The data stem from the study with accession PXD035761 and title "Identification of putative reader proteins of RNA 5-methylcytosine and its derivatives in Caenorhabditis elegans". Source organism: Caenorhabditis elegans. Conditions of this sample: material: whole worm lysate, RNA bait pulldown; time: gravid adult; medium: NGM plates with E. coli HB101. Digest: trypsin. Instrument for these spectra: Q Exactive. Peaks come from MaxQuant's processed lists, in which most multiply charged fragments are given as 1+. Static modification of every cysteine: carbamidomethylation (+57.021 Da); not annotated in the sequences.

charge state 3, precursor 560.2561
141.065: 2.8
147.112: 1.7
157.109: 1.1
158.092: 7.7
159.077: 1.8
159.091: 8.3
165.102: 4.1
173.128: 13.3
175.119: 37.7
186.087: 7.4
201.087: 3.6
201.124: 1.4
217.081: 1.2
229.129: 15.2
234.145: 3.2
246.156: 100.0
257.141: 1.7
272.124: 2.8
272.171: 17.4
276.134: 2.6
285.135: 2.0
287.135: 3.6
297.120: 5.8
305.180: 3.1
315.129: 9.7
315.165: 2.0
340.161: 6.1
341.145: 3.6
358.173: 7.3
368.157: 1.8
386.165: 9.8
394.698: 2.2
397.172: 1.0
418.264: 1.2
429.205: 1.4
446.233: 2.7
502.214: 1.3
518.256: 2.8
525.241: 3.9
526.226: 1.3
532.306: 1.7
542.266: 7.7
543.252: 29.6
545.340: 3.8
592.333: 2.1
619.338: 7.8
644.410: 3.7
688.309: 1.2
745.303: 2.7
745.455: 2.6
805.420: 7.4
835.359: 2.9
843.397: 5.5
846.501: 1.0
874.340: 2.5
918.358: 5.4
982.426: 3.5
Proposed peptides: {"KEEDQN(deam)EWSNLASK": "moderate, 70%", "KEEDQ(deam)NEWSNLASK": "very low, 15%"}
Source protein: Bms1-type G domain-containing protein (CELE_Y61A9LA.10, Q9N306); Organism: Caenorhabditis elegans; Precursor neutral mass: 1677.746 Da
Interpreted peaks, taking the likeliest candidate:
147.112: y1
234.145: y2
305.180: y3
418.264: y4
532.306: y5
619.338: y6
805.420: y7
525.241: y9++
502.214: b4
745.303: b6
874.340: b7
201.124: y4-NH3++
394.698: y7-NH3++
159.091: imm W